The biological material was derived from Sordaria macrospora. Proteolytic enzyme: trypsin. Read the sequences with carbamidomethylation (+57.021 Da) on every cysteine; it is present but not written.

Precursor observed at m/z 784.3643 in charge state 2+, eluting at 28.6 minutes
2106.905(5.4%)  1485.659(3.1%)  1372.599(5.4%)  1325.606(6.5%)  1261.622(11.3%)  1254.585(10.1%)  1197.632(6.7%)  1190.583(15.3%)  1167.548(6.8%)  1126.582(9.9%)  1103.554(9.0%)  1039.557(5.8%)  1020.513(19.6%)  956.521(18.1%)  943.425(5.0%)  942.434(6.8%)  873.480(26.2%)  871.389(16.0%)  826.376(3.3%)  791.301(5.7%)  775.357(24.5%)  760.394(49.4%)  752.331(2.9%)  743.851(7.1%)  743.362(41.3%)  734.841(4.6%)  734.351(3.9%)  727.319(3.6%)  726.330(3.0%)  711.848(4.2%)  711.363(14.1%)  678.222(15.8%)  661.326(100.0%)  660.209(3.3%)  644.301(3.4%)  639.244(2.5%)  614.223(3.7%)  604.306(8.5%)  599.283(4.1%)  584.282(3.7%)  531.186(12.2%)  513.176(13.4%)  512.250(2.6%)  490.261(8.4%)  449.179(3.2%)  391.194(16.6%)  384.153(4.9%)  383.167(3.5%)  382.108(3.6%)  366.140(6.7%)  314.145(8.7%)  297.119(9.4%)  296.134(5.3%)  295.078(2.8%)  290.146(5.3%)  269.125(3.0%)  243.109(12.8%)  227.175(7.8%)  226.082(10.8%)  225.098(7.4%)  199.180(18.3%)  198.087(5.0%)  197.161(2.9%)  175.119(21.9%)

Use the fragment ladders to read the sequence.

Neutral precursor mass: 1566.714 Da, from m/z 784.3643 at charge 2+.

y series, read from the C-terminus, starting from water plus a proton (19.018):
y1 175.119: +156.101 = R
y2 290.146: +115.027 = D
y3 391.194: +101.048 = T
y4 490.261: +99.067 = V
y5 604.306: +114.045 = N
y6 661.326: +57.020 = G
y7 760.394: +99.068 = V
y8 873.480: +113.086 = L/I
y9 1020.513: +147.033 = M(+15.99)
y10 1167.548: +147.035 = M(+15.99)
y11 1254.585: +87.037 = S
y12 1325.606: +71.021 = A
From: last y ion; to: whole peptide (MH+); difference: 242.12 = possibly E + L/I, or N + Q

Take a proton (1.007) as the start and read the b series from the N-terminus:
b2 243.109: +242.102 = possibly N + Q
b3 314.145: +71.036 = A

These singly charged ions give only part of the sequence: <gap 242.102>ASM[Oxidation]M[Oxidation]LVGNVTDR. Mass does not tell L from I, so L stands for either.

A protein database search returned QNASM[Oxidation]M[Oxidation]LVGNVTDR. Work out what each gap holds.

242.102: QN, 242.102 by calculation
Peptide mass: 1566.713 Da (calculated).

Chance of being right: 99%
Interpreted peaks:
175.119 → y1
225.098 → b2-H2O
226.082 → b2-NH3
243.109 → b2
290.146 → y2
295.078 → internal M[Oxidation]M[Oxidation]
296.134 → b3-H2O
297.119 → b3-NH3
314.145 → b3
382.108 → internal SM[Oxidation]M[Oxidation]
383.167 → b4-H2O
384.153 → b4-NH3
391.194 → y3
490.261 → y4
531.186 → b5-NH3
584.282 → y10^2
604.306 → y5
644.301 → y6-NH3
661.326 → y6
678.222 → b6-NH3
743.362 → y7-NH3
760.394 → y7
775.357 → p-H2O^2
791.301 → b7-NH3
873.480 → y8
956.521 → y9-CH4SO
1020.513 → y9
1103.554 → y10-CH4SO
1167.548 → y10
1190.583 → y11-CH4SO
1254.585 → y11
1261.622 → y12-CH4SO
1325.606 → y12